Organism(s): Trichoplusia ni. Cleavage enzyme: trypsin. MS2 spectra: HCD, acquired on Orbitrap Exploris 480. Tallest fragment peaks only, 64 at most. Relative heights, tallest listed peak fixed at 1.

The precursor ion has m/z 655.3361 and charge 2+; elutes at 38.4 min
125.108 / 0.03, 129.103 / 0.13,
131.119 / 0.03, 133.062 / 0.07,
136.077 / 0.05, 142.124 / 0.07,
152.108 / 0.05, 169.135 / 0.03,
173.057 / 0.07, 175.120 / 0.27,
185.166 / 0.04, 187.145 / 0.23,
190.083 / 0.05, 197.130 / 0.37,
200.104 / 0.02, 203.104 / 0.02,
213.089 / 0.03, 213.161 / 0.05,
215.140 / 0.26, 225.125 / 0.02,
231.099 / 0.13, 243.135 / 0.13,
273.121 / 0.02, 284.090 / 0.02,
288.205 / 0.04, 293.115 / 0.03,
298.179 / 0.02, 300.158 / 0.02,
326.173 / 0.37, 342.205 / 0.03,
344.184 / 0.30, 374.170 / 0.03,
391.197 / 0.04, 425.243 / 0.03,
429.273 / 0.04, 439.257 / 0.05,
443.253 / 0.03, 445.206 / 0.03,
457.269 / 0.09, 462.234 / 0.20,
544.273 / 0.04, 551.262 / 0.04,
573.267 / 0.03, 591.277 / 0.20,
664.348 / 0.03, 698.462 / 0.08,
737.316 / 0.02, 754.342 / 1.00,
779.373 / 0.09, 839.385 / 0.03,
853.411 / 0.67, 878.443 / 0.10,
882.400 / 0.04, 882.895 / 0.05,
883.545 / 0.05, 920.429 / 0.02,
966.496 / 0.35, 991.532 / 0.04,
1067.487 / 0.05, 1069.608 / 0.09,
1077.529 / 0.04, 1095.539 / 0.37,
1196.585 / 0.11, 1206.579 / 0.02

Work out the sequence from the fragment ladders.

From precursor m/z 655.3361 and charge 2+, the neutral mass comes to 1308.658 Da.

The y series is read from the C-terminus and starts from water plus a proton (19.018):
y1 175.120: +156.102 = R
y3 391.197: +216.077 = a gap that fits D + T, or E + S (order open)
y4 462.234: +71.037 = A
y5 591.277: +129.043 = E
y6 754.342: +163.065 = Y
y7 853.411: +99.069 = V
y8 966.496: +113.085 = L/I
y9 1095.539: +129.043 = E
y10 1196.585: +101.046 = T
MH+ exceeds the last y ion by 113.08, corresponding to L/I

b ladder, starting at 1.007 for a proton, read from the N-terminus:
b2 215.140: +214.133 = a gap that fits L/I + T (order open)
b3 344.184: +129.044 = E
b4 457.269: +113.085 = L/I

Sequence with mass gaps: LTELVYEA{216.077}R. Mass does not tell L from I, so L stands for either.

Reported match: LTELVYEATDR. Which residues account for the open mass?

TD weighs 216.075, for the gap of 216.077.
The whole peptide comes to 1308.656 Da, against 1308.658 measured.

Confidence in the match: confident, 99%
Peak annotations: [(136.077, "imm. Y"), (175.120, "y1"), (185.166, "internal LV-CO"), (187.145, "a2"), (197.130, "b2-H2O"), (203.104, "internal TE-CO"), (213.089, "internal TE-H2O"), (213.161, "internal LV"), (215.140, "b2"), (225.125, "internal EL-H2O"), (231.099, "internal TE"), (243.135, "internal EL"), (273.121, "y2-NH3"), (293.115, "internal YE"), (326.173, "b3-H2O"), (342.205, "internal ELV"), (344.184, "b3"), (374.170, "y3-NH3"), (391.197, "y3"), (429.273, "a4"), (439.257, "b4-H2O"), (443.253, "internal TELV"), (445.206, "y4-NH3"), (457.269, "b4"), (462.234, "y4"), (573.267, "y5-H2O"), (591.277, "y5"), (737.316, "y6-NH3"), (754.342, "y6"), (853.411, "y7"), (966.496, "y8"), (1077.529, "y9-H2O"), (1095.539, "y9"), (1196.585, "y10")]